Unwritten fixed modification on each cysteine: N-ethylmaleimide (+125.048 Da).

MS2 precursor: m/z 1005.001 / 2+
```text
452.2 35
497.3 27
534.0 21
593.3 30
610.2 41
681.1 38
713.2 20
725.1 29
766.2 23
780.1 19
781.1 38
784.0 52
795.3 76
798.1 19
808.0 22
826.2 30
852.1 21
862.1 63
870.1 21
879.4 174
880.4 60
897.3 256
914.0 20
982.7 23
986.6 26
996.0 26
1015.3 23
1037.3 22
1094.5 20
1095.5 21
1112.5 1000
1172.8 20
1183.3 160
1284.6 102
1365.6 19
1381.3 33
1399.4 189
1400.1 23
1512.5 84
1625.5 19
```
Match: LGVNLIDTAPGYNFGNSEK
Conf.: confident, 99%
Mods: none; Molecular formula: C89H137N23O30; Theoretical neutral mass: 2007.9902 Da; Bonds covered: 10 of 18; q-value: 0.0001; Precursor neutral mass: 2007.987 Da; Order not fixed by the main ion series: L1-N4, G11-Y12, G15-K19
Ions assigned:
```text
452.2 35 [?]
497.3 27 [b5]
534.0 21 [y5]
593.3 30 [b6-NH3]
610.2 41 [b6]
681.1 38 [y6]
713.2 20 [?]
725.1 29 [b7]
766.2 23 [?]
780.1 19 [?]
781.1 38 [?]
784.0 52 [?]
795.3 76 [y7]
798.1 19 [?]
808.0 22 [?]
826.2 30 [b8]
852.1 21 [?]
862.1 63 [?]
870.1 21 [?]
879.4 174 [b9-H2O]
880.4 60 [?]
897.3 256 [b9]
914.0 20 [?]
982.7 23 [?]
986.6 26 [?]
996.0 26 [precursor-H2O++]
1015.3 23 [y9]
1037.3 22 [?]
1094.5 20 [y10-H2O]
1095.5 21 [?]
1112.5 1000 [y10]
1172.8 20 [?]
1183.3 160 [y11]
1284.6 102 [y12]
1365.6 19 [?]
1381.3 33 [?]
1399.4 189 [y13]
1400.1 23 [?]
1512.5 84 [y14]
1625.5 19 [y15]
```

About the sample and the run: The enzyme used for digestion was trypsin. Fragmentation was carried out by CID, with Orbitrap Fusion Lumos as the instrument. Low-resolution MS/MS; allow 0.5 m/z on fragment masses.